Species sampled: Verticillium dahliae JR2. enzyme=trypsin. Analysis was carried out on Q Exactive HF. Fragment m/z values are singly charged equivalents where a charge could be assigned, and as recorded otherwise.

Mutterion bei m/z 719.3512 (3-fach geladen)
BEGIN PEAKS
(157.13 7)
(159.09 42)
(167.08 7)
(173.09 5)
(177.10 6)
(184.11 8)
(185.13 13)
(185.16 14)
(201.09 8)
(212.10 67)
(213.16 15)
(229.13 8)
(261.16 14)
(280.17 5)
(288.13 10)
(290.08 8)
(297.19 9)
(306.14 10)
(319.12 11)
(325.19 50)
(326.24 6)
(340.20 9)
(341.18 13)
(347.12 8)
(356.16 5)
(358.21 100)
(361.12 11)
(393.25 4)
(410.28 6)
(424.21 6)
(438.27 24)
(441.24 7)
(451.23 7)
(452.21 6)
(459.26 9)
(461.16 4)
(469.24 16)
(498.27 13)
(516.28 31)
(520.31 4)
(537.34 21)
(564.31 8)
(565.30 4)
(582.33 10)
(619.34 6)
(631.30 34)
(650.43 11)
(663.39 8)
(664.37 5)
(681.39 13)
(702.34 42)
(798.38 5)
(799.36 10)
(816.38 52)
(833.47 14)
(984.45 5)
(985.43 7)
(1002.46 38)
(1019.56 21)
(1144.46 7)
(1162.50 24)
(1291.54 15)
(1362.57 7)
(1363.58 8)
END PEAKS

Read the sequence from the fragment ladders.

In neutral form, the 3+ precursor at m/z 719.3512 has a mass of 2155.032 Da.

y ions: C-terminus first, starting mass water plus a proton (19.018):
y2 261.16: +242.14 = a gap (could be E + L/I, or K + N, in either order)
y3 358.21: +97.05 = P
y4 459.26: +101.05 = T
y5 516.28: +57.02 = G
y6 631.30: +115.02 = D
y7 702.34: +71.04 = A
y8 816.38: +114.04 = N
y9 1002.46: +186.08 = W
y10 1162.50: +160.04 = C(+57.02)
y11 1291.54: +129.04 = E
y12 1362.57: +71.03 = A
Gap between the last y ion and the whole peptide (MH+): 793.47 = an unread stretch

With a proton (1.007) as the starting point, the b ladder from the N-terminus reads:
b? 356.16: +355.15 = an unread stretch
b? 469.24: +113.08 = L/I
b? 582.33: +113.09 = L/I
b? 681.39: +99.06 = V

The complement of y 1362.57 lies 113.09 from b 681.39: L/I

Sequence with mass gaps: (355.15 Da)LLVLAEC[Carbamidomethyl]WNADGTP(242.14 Da). Each L may be isoleucine.

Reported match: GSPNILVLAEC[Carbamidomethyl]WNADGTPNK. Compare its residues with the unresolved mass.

The gap of 355.15 is GSPN, calculated 355.149.
The gap of 242.14 is NK, calculated 242.138.
The peptide's calculated mass is 2155.037 Da.

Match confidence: 99%
Interpreted peaks: 358.21 is y3, 212.10 is int. PN, 816.38 is y8, 325.19 is int. PNI, 702.34 is y7, 159.09 is imm(W), 1002.46 is y9, 631.30 is y6, 516.28 is y5, 1162.50 is y10, 438.27 is int. PNIL, 537.34 is int. PNILV, 469.24 is b5, 1291.54 is y11, 213.16 is int. LV, 185.16 is int. LV-CO, 261.16 is y2, 498.27 is y5-H2O, 681.39 is b7, 185.13 is int. LA, 341.18 is y3-NH3, 361.12 is int. AEC[Carbamidomethyl], 650.43 is int. PNILVL, 319.12 is int. C[Carbamidomethyl]W-CO, 799.36 is y8-NH3, 582.33 is b6, 459.26 is y4, 340.20 is y3-H2O, 663.39 is b7-H2O, 184.11 is int. PN-CO, 201.09 is int. AE, 290.08 is int. EC[Carbamidomethyl], 347.12 is int. C[Carbamidomethyl]W, 1363.58 is y12 13C, 564.31 is b6-H2O, 985.43 is y9-NH3, 157.13 is int. LA-CO, 451.23 is b5-H2O, 441.24 is y4-H2O, 1362.57 is y12, 326.24 is int. ILV, 452.21 is b5-NH3, 356.16 is b4, 798.38 is y8-H2O, 173.09 is int. AE-CO, 984.45 is y9-H2O, 461.16 is int. C[Carbamidomethyl]WN